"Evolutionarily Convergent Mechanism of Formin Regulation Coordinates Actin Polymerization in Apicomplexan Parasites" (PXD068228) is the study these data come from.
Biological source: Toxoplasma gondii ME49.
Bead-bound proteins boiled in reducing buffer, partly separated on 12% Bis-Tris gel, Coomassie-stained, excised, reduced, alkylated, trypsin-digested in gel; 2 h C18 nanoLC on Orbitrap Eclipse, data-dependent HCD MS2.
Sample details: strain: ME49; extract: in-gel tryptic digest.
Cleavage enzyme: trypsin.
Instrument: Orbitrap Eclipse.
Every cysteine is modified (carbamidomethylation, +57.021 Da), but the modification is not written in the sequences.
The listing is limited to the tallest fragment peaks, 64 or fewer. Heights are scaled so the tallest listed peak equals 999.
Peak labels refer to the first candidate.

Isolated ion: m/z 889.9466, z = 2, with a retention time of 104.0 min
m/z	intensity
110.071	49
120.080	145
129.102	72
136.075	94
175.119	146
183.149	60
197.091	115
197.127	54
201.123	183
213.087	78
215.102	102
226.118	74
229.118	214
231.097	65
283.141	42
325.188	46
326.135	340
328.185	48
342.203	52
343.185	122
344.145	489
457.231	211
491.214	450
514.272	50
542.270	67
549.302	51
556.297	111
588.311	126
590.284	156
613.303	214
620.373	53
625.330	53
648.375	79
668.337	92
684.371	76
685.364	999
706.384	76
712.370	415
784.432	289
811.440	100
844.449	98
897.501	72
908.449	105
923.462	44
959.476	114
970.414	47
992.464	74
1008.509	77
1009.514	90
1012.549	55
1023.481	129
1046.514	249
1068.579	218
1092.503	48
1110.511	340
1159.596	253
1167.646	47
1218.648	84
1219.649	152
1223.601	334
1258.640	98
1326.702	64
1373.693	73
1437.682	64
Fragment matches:
175.119	y1 +R
706.384	y6
908.449	y8 +SD
1023.481	y9 +D
1110.511	y10 +S
1223.601	y11 +L
1437.682	y13 +DV
229.118	b2 +DL
342.203	b3 +L
457.231	b4 +D
556.297	b5 +V
588.311	y5-NH3
844.449	y8-CH4SO
959.476	y9-CH4SO
1046.514	y10-CH4SO
1092.503	y10-H2O
1159.596	y11-CH4SO
1373.693	y13-CH4SO
201.123	a2
328.185	int(LDV)
Interpretation: DLLDVLSDSDTM(ox)AVLR (firm, 99%)
Modifications: oxidation on M12
Molecular formula: C74H127N19O29S
Monoisotopic mass: 1777.8768 Da
Error: +1.0 ppm
Share of listed intensity explained: 32%
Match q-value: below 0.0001
Taxon: Toxoplasma gondii